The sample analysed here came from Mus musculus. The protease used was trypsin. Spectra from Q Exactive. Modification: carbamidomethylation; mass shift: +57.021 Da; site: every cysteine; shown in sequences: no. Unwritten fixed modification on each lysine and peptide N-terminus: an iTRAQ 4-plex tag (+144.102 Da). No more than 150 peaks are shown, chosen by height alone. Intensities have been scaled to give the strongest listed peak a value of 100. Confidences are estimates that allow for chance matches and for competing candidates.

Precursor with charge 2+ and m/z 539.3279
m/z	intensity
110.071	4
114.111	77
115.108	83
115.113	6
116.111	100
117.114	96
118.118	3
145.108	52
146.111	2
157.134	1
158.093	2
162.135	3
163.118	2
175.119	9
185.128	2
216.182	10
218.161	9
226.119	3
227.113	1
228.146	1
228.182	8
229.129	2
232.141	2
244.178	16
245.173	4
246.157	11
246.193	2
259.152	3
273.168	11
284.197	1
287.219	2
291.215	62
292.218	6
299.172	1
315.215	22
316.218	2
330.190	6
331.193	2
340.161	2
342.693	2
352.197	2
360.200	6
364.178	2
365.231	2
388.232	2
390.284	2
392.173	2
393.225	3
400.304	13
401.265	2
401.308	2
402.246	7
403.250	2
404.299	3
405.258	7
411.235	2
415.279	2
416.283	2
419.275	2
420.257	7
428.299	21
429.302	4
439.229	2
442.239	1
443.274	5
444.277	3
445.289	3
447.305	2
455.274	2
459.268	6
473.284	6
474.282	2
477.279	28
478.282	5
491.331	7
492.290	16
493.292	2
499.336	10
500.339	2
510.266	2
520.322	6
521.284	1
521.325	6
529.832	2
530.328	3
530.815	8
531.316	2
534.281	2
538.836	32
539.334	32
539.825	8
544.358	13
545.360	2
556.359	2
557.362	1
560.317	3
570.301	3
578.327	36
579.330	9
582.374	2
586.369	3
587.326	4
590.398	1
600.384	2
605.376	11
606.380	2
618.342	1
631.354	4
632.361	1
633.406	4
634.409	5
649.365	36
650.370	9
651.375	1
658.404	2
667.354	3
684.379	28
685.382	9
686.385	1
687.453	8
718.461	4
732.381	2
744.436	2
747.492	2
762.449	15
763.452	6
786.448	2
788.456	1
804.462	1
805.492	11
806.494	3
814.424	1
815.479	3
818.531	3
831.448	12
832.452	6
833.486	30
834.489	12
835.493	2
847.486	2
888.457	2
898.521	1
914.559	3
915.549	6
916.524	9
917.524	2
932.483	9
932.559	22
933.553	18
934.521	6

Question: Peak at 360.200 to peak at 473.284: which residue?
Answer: Observed 113.084, residue mass 113.084, matched to leucine or isoleucine (L/I).

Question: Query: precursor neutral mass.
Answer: M = (m/z − 1.00728) × 2 = 1076.641 Da.

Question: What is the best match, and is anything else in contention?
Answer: {"QSILSNK": "99%"}

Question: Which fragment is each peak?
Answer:
tag reporter 114.111
tag reporter 115.108
tag reporter 115.113
tag reporter 116.111
tag reporter 117.114
tag reporter iso1 118.118
intact tag 145.108
intact tag iso1 146.111
a1 245.173
b1 273.168
y1 291.215
y1 iso1 292.218
b2 360.200
y2-NH3 388.232
y2 405.258
a3 445.289
b3-H2O 455.274
b3 473.284
y3-H2O 474.282
y3 492.290
y3 iso1 493.292
prec-H2O(2+) 530.328
prec-NH3(2+) 530.815
prec-NH3(2+) iso1 531.316
b4 586.369
y4 605.376
y4 iso1 606.380
y5 718.461
y6-NH3 788.456
y6 805.492
y6 iso1 806.494

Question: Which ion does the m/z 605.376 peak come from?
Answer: m/z 605.376 is identified as y4, representing the last 4 residues (LSNK), charge 1+.

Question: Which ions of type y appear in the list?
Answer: y1, y2, y3, y4, y5 and y6.

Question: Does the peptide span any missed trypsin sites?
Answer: There are none.

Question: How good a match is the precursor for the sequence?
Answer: We calculate m/z 539.3289, so the error is -1.9 ppm.